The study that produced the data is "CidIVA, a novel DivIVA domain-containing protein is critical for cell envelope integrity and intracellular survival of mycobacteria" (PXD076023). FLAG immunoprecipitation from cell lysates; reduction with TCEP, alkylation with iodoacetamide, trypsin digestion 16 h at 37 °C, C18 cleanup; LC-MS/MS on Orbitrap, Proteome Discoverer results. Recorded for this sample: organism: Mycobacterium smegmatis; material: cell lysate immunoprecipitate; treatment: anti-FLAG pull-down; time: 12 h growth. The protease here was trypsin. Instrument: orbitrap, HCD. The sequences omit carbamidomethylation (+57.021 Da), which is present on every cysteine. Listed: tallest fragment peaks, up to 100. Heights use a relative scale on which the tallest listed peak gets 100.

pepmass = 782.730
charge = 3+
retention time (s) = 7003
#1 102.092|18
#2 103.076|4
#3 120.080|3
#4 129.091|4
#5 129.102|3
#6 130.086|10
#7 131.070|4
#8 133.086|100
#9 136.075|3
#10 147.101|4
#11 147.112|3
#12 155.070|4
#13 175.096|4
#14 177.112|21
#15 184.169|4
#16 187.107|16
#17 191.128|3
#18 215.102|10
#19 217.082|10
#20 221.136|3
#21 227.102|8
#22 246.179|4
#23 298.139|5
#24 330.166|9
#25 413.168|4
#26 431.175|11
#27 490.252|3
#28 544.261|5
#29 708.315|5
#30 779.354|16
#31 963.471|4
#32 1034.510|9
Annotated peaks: y1 +K 147.112; y2 +V 246.179; y4 +DE 490.252; y6 +SM 708.315; y7 +A 779.354; y9 +AL 963.471; y10 +A 1034.510; b2 +DV 215.102; b4 +SE 431.175; b5 +L 544.261; y1-18 129.102; y1-17 130.086; b4-18 413.168; a2 187.107; PEA internal 298.139; SEL internal 330.166
Likeliest peptide: DVSELLPEATASVAALASMDEVK (confidence 90%)
PTMs: none; Calculated monoisotopic mass: 2345.1672 Da; Backbone bonds with an ion: 10 of 22; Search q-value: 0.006